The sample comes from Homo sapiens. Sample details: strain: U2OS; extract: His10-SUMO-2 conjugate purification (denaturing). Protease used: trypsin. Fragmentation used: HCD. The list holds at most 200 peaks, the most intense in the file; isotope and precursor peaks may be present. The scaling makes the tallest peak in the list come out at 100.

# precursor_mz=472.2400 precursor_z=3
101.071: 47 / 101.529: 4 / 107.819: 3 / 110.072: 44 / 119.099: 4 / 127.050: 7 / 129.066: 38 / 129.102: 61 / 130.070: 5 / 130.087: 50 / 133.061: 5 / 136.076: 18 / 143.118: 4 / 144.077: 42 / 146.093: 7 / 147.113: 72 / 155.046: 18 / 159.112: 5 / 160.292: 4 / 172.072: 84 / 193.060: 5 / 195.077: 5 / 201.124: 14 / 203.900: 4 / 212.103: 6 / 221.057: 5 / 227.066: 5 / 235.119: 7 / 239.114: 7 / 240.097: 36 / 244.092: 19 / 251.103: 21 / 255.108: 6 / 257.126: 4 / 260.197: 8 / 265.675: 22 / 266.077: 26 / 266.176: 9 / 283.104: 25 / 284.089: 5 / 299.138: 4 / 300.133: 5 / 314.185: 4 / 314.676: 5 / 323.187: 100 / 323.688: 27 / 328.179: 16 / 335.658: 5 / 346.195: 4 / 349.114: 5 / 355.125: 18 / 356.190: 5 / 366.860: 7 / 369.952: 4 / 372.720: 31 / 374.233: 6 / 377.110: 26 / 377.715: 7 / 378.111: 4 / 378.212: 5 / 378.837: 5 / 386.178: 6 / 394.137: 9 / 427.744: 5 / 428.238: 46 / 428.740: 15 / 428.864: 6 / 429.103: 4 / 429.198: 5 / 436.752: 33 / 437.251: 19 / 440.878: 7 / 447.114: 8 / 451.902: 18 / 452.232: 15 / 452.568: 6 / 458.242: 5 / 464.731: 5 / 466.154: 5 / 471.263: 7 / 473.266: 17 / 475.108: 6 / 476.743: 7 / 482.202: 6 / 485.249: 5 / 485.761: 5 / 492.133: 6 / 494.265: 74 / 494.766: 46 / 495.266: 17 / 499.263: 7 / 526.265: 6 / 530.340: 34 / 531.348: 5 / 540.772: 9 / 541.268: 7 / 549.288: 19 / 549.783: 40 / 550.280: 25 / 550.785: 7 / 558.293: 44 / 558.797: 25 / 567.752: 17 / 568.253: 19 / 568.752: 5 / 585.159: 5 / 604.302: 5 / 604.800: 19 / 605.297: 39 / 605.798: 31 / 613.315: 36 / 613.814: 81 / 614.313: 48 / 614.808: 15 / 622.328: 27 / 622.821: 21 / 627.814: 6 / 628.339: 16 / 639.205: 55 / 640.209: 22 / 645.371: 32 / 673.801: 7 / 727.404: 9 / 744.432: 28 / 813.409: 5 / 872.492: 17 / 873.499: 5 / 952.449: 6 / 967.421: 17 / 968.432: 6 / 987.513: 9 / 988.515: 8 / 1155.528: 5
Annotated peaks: 147.113 [y1+ +K], 260.197 [y2+ +I], 374.233 [y3+ +N], 530.340 [y4+ +R], 265.675 [y4++], 645.371 [y5+ +D], 323.187 [y5++], 744.432 [y6+ +V], 372.720 [y6++], 872.492 [y7+ +Q], 436.752 [y7++], 987.513 [y8+ +D], 494.265 [y8++], 558.293 [y9++ +Q], 622.328 [y10++ +Q], 172.072 [b1+ +(carb)-Q], 300.133 [b2+ +Q], 1155.528 [b9+], 129.102 [y1-H2O+], 130.087 [y1-NH3+], 628.339 [y5-NH3+], 314.185 [y5-H2O++], 314.676 [y5-NH3++], 727.404 [y6-NH3+], 427.744 [y7-H2O++], 428.238 [y7-NH3++], 549.288 [y9-H2O++], 549.783 [y9-NH3++], 613.315 [y10-H2O++], 613.814 [y10-NH3++], 283.104 [b2-NH3+], 144.077 [a1+], 244.092 [internal-QD], 257.126 [internal-QQ], 386.178 [internal-DRN], 485.249 [internal-VDRN], 499.263 [internal-QVDR], 101.071 [imm(Q)], 266.176 [y4++ isotope], 323.688 [y5++ isotope], 428.740 [y7-NH3++ isotope], 437.251 [y7++ isotope], 494.766 [y8++ isotope], 495.266 [y8++ 2nd isotope], 531.348 [y4+ isotope], 550.280 [y9-NH3++ isotope], 550.785 [y9-NH3++ 2nd isotope], 558.797 [y9++ isotope], 614.313 [y10-NH3++ isotope], 873.499 [y7+ isotope], 988.515 [y8+ isotope]
Putative peptide: (carb)-QQQDQVDRNIK, probability 0.99
Intensity explained: 61%
Source protein: Non-POU domain-containing octamer-binding protein (NONO, Q15233)
Residues: 280-290
Species: Homo sapiens
Order not shown by the fragments: none